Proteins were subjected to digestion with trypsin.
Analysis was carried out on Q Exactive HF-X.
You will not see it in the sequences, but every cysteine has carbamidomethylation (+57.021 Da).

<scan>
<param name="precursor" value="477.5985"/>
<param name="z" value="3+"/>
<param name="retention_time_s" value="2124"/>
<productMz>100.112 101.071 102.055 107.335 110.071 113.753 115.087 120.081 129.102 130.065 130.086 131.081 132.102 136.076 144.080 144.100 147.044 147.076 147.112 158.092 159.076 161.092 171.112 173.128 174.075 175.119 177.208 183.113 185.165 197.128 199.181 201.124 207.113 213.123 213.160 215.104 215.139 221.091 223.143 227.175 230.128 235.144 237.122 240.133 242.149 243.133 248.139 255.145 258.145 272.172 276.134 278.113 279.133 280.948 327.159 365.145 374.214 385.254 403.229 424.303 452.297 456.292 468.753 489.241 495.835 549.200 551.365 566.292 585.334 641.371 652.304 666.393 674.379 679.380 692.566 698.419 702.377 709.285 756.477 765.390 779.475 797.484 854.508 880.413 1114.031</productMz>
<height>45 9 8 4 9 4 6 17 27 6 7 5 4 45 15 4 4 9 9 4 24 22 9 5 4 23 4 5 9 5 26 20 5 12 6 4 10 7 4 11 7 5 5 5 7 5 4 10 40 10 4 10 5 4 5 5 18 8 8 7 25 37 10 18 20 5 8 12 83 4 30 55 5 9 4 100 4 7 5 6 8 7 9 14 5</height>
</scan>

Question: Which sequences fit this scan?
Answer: RVPVVDIYDAQR
Conf.: secure

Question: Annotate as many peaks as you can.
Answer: 101.071 (imm. Q) | 120.081 (b2-NH3++) | 136.076 (imm. Y) | 158.092 (y1-NH3) | 175.119 (y1) | 374.214 (y3) | 424.303 (a4) | 452.297 (b4) | 489.241 (y4) | 551.365 (b5) | 652.304 (y5) | 666.393 (b6) | 765.390 (y6) | 779.475 (b7) | 880.413 (y7)
Probably co-isolated: TGVIEALPR (2+), giving 159.076 (b2) | 258.145 (b3) | 272.172 (y2) | 385.254 (y3) | 456.292 (y4) | 585.334 (y5) | 698.419 (y6) | 797.484 (y7) | 854.508 (y8)